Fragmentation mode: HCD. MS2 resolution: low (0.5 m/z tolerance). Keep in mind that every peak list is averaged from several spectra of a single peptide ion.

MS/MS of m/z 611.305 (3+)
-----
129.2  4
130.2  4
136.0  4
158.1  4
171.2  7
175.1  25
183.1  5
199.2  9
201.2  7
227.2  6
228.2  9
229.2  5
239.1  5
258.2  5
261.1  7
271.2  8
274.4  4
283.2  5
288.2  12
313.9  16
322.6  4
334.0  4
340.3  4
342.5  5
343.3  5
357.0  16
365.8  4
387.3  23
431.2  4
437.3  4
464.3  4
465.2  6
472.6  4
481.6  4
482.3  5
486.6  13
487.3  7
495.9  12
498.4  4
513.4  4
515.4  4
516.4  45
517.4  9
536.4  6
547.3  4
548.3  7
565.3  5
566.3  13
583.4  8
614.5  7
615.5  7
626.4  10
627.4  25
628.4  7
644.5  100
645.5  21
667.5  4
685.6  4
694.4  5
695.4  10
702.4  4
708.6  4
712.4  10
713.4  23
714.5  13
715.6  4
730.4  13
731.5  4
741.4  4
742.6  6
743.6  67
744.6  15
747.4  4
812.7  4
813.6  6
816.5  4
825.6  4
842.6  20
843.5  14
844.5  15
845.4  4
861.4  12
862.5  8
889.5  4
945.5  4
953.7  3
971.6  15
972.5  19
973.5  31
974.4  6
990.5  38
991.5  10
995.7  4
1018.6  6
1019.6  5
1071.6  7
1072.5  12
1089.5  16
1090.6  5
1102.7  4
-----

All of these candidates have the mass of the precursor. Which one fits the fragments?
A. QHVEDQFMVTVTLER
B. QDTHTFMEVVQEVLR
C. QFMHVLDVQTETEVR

Candidate B: QDTHTFMEVVQEVLR. For the b and y ions, the match counts are 4 for A, 21 for B and 8 for C.

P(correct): 0.99
Matched peaks: 644.5 [y5+] | 743.6 [y6+] | 516.4 [y4+] | 990.5 [b8+] | 175.1 [y1+] | 627.4 [y5-NH3+] | 387.3 [y3+] | 713.4 [b6-NH3+] | 645.5 [y5+ 13C] | 842.6 [y7+] | 972.5 [b8-H2O+] | 1089.5 [b9+] | 971.6 [y8+] | 843.5 [y7+ 13C] | 714.5 [b6-NH3+ 13C] | 566.3 [b5-NH3+] | 486.6 [y8++] | 730.4 [b6+] | 861.4 [b7+] | 288.2 [y2+] | 1072.5 [b9-NH3+] | 495.9 [b8++] | 991.5 [b8+ 13C] | 712.4 [b6-H2O+] | 626.4 [y5-H2O+] | 517.4 [y4+ 13C] | 271.2 [y2-NH3+] | 862.5 [b7+ 13C] | 583.4 [b5+] | 628.4 [y5-NH3+ 13C] | 465.2 [b4-NH3+] | 482.3 [b4+] | 1090.6 [b9+ 13C] | 565.3 [b5-H2O+] | 1102.7 [y9+] | 158.1 [y1-NH3+] | 731.5 [b6+ 13C]